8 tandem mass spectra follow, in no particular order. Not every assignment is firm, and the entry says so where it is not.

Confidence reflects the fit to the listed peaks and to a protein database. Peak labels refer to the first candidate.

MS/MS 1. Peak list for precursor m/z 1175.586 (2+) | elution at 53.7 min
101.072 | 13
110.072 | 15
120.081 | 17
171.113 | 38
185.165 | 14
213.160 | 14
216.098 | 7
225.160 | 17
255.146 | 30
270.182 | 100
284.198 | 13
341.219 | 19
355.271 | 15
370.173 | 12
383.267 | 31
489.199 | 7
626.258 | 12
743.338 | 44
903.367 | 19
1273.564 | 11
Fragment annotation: y2+ = 255.146; y3+ = 370.173; y6+ = 743.338; y7+ = 903.367; b2+ = 171.113; b3+ = 270.182; b4+ = 383.267; a4+ = 355.271; int. LV-CO = 185.165; int. LV = 213.160; int. SQ = 216.098; int. LVA = 284.198; int. PFED = 489.199; int. PFEDH = 626.258; Imm-Q = 101.072; Imm-H = 110.072; Imm-F = 120.081
Peptide call: GLVLVAFSQYLQQC[Carbamidomethyl]PFEDHV - 0.90

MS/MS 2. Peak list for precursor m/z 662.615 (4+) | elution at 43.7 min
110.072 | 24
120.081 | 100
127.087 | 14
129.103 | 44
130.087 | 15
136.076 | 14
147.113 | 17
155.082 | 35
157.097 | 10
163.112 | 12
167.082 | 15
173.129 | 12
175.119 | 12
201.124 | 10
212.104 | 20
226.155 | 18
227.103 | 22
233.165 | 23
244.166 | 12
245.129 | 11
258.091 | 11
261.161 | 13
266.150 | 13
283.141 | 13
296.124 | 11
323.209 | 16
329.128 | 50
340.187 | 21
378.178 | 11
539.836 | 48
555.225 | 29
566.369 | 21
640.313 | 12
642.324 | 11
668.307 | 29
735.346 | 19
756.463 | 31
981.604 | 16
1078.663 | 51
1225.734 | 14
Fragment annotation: y1+ = 147.113; y6+ = 756.463; y8+ = 981.604; y9+ = 1078.663; y9++ = 539.836; y10+ = 1225.734; b2+ = 258.091; b3+ = 329.128; b5+ = 555.225; b6+ = 668.307; y1-H2O+ = 129.103; y1-NH3+ = 130.087; a6+ = 640.313; int. PG-CO = 127.087; int. PG = 155.082; int. PGG = 212.104; int. PK = 226.155; int. PE = 227.103; int. FI-CO = 233.165; int. FP = 245.129; int. FI = 261.161; int. PAP = 266.150; int. PPK = 323.209; int. PEL = 340.187; Imm-F = 120.081
Peptide call: C[Carbamidomethyl]PAPELPGGPSVFIFPPKPK[Carbamidomethyl]DVLK - 0.25 or C[Carbamidomethyl]PAPELPGGPSVFIFPPKPKD[Carbamidomethyl]VLK - 0.10

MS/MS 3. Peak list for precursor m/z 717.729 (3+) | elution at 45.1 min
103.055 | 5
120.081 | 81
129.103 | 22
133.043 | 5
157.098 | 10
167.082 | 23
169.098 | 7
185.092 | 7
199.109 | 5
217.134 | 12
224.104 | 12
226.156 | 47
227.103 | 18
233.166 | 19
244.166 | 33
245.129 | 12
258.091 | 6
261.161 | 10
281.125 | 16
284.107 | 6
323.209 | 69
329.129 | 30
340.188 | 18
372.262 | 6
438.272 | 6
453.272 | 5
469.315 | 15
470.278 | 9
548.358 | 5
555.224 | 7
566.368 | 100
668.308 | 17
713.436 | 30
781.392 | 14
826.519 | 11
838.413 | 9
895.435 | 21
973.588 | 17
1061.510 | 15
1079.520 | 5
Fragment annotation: y2+ = 244.166; y3+ = 372.262; y4+ = 469.315; y5+ = 566.368; y6+ = 713.436; y7+ = 826.519; y8+ = 973.588; b2+ = 258.091; b3+ = 329.129; b5+ = 555.224; b6+ = 668.308; b7+ = 781.392; b8+ = 838.413; b9+ = 895.435; b11+ = 1079.520; y1-H2O+ = 129.103; y2-H2O+ = 226.156; b11-H2O+ = 1061.510; a1+ = 133.043; int. PS-CO = 157.098; int. PS-H2O = 167.082; int. PA = 169.098; int. PS = 185.092; int. PE-CO = 199.109; int. FP-CO = 217.134; int. PE = 227.103; int. FI-CO = 233.166; int. FP = 245.129; int. FI = 261.161; int. PPK = 323.209; int. PEL = 340.188; int. PELL = 453.272; int. FPPK = 470.278; Imm-F = 120.081
Peptide call: C[Carbamidomethyl]PAPELLGGPSVFIFPPKPK - 0.75

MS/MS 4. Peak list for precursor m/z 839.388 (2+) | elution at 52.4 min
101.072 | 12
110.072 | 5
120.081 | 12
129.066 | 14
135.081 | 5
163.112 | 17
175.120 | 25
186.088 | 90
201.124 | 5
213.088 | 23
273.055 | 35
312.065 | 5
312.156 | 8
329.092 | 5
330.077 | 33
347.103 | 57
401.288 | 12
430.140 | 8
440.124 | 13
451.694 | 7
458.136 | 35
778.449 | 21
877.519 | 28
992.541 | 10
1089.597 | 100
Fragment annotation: y1+ = 175.120; y3+ = 401.288; y6+ = 778.449; y7+ = 877.519; y8+ = 992.541; y9+ = 1089.597; b2+ = 273.055; b3+ = 330.077; b4+ = 458.136; b3-H2O+ = 312.065; b4-H2O+ = 440.124; a4+ = 430.140; int. GQ = 186.088; int. VT = 201.124; int. PD = 213.088; int. PDV = 312.156; Imm-Q = 101.072; Imm-F = 120.081
Peptide call: C[Pyro-carbamidomethyl]EGQMPDVTFELLR - 0.75

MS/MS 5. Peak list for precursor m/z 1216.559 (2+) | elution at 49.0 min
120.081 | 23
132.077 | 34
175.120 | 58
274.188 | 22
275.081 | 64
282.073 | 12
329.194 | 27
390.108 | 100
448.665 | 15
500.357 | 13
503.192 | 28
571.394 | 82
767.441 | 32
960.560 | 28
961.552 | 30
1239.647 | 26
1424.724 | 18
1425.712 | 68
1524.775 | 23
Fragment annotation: y1+ = 175.120; y2+ = 274.188; y4+ = 500.357; y5+ = 571.394; y8+ = 961.552; y10+ = 1239.647; y12+ = 1425.712; y13+ = 1524.775; b2+ = 275.081; b3+ = 390.108; b4+ = 503.192; Imm-F = 120.081
Peptide call: NC[Carbamidomethyl]DLFEEVGEYDFQN[Deamidated]ALIVR - 0.95

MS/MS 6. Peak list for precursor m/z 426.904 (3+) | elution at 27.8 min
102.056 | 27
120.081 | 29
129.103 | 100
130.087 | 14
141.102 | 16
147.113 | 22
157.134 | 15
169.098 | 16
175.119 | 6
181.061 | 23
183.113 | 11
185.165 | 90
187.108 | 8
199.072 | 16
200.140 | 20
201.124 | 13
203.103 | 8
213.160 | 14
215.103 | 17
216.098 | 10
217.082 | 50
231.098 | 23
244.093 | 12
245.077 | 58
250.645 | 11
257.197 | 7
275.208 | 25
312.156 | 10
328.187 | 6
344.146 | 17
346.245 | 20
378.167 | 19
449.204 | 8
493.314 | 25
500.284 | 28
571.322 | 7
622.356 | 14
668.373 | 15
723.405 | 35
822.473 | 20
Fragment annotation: y1+ = 147.113; y2+ = 275.208; y3+ = 346.245; y4+ = 493.314; y5+ = 622.356; y6+ = 723.405; y7+ = 822.473; b2+ = 213.160; b3+ = 328.187; y1-H2O+ = 129.103; y1-NH3+ = 130.087; y2-H2O+ = 257.197; a2+ = 185.165; int. VN[Deamidated]E = 344.146; int. TEF = 378.167; int. TEFA = 449.204; Imm-E = 102.056; Imm-F = 120.081
Peptide call: LVN[Deamidated]EVTEFAKK - 0.98

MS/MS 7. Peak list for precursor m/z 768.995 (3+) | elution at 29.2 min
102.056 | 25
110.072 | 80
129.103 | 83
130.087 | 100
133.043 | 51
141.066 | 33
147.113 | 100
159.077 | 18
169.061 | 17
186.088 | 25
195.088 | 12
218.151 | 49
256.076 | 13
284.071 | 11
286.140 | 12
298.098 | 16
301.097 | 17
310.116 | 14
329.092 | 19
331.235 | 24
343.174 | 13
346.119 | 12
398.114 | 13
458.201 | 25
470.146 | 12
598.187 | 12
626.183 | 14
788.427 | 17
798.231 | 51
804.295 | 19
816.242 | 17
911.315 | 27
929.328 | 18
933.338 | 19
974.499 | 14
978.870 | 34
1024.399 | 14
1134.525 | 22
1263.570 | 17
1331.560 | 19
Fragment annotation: y1+ = 147.113; y2+ = 218.151; y3+ = 331.235; y7+ = 788.427; y9+ = 974.499; y10+ = 1134.525; y11+ = 1263.570; b6+ = 816.242; b7+ = 929.328; y1-H2O+ = 129.103; y1-NH3+ = 130.087; b2-H2O+ = 329.092; b4-H2O+ = 626.183; b6-H2O+ = 798.231; b7-H2O+ = 911.315; b8-H2O+ = 1024.399; b16-H2O++ = 978.870; a1+ = 159.077; int. HG = 195.088; int. GDL = 286.140; int. C[Carbamidomethyl]H = 298.098; int. HGD = 310.116; int. DRA = 343.174; int. ADDR = 458.201; int. C[Carbamidomethyl]HGD = 470.146; Imm-E = 102.056; Imm-H = 110.072; Imm-C(cam) = 133.043
Peptide call: [Carbamidomethyl]-EC[Carbamidomethyl]C[Carbamidomethyl]HGDLLEC[Carbamidomethyl]ADDRADLAK - 0.55 or E[Carbamidomethyl]C[Carbamidomethyl]C[Carbamidomethyl]HGDLLEC[Carbamidomethyl]ADDRADLAK - 0.15

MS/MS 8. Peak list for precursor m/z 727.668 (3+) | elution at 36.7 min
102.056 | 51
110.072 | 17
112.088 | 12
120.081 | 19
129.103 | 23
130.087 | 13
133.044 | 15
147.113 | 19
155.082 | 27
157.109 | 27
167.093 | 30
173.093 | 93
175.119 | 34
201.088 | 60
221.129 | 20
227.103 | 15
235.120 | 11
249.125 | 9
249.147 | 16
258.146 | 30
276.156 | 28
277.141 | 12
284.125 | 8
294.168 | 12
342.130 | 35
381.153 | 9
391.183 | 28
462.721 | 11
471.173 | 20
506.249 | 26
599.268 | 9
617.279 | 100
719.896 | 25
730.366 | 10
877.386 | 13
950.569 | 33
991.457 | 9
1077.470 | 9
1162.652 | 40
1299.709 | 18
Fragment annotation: y1+ = 147.113; y2+ = 276.156; y3+ = 391.183; y5+ = 617.279; y6+ = 730.366; b2+ = 201.088; b9+ = 1077.470; y1-H2O+ = 129.103; y1-NH3+ = 130.087; y2-H2O+ = 258.146; y5-H2O+ = 599.268; b3-H2O+ = 284.125; a2+ = 173.093; int. TF-CO = 221.129; int. PE = 227.103; int. TF = 249.125; int. PED = 342.130; int. H[Carbamidomethyl]AD = 381.153; int. PEDE = 471.173; Imm-E = 102.056; Imm-H = 110.072; Imm-F = 120.081; Imm-C(cam) = 133.044
Peptide call: AETFTFH[Carbamidomethyl]ADIC[Carbamidomethyl]TLPEDEK - 0.30 or AETFTFHAD[Carbamidomethyl]IC[Carbamidomethyl]TLPEDEK - 0.05

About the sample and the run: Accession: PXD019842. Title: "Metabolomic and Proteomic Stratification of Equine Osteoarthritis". This sample is of Equus caballus origin. The digestion used trypsin. MS/MS acquired on Q Exactive.